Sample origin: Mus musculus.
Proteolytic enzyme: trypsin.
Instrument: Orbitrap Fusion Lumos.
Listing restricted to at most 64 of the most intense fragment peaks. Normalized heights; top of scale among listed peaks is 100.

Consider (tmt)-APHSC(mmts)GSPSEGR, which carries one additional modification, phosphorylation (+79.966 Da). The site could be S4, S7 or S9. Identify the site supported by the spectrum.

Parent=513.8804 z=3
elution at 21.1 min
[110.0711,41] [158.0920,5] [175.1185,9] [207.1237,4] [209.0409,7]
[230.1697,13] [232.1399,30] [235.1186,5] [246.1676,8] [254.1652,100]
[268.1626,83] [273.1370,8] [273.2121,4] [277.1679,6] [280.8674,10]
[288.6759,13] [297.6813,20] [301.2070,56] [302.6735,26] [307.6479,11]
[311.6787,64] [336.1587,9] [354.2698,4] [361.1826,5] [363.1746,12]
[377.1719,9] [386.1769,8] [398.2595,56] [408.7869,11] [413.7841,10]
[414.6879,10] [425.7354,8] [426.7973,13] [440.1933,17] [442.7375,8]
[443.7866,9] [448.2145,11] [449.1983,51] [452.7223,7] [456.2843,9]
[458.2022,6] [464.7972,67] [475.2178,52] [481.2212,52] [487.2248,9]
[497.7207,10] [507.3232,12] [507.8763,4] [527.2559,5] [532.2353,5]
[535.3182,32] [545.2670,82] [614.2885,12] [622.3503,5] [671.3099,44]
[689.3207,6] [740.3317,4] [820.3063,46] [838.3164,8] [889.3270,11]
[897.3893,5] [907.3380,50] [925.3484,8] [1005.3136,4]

The peptide is (tmt)-APHSC(mmts)GS(ph)PSEGR, with the modification on S7. For y5++ at 273.1370, y4+ at 448.2145 and y5+ at 545.2670, S7 gives a match and placement on S9 gives none. The ion evidence from b4++ at 311.6787, b5++ at 386.1769 and b6++ at 414.6879 matches a modified S7 and not a modification on S4.

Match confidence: 99%
Fragment ions: 110.0711 immonium H | 158.0920 y1-NH3+ | 175.1185 y1+ | 207.1237 internal PH-CO | 230.1697 whole tag | 232.1399 y2+ | 235.1186 internal PH | 268.1626 b3++ | 273.1370 y5++ | 273.2121 a1+ | 301.2070 b1+ | 302.6735 b4-H2O++ | 307.6479 y6-H3PO4++ | 311.6787 b4++ | 336.1587 y7-H3PO4++ | 361.1826 y3+ | 377.1719 b5-H2O++ | 386.1769 b5++ | 398.2595 b2+ | 414.6879 b6++ | 448.2145 y4+ | 449.1983 b7-H3PO4++ | 481.2212 precursor-H3PO4+++ | 497.7207 b8-H3PO4++ | 507.3232 a3+ | 507.8763 precursor-H2O+++ | 527.2559 y5-H2O+ | 535.3182 b3+ | 545.2670 y5+ | 614.2885 y6-H3PO4+ | 622.3503 b4+ | 671.3099 y7-H3PO4+ | 820.3063 y8-H3PO4+ | 897.3893 b7-H3PO4+ | 907.3380 y9-H3PO4+ | 1005.3136 y9+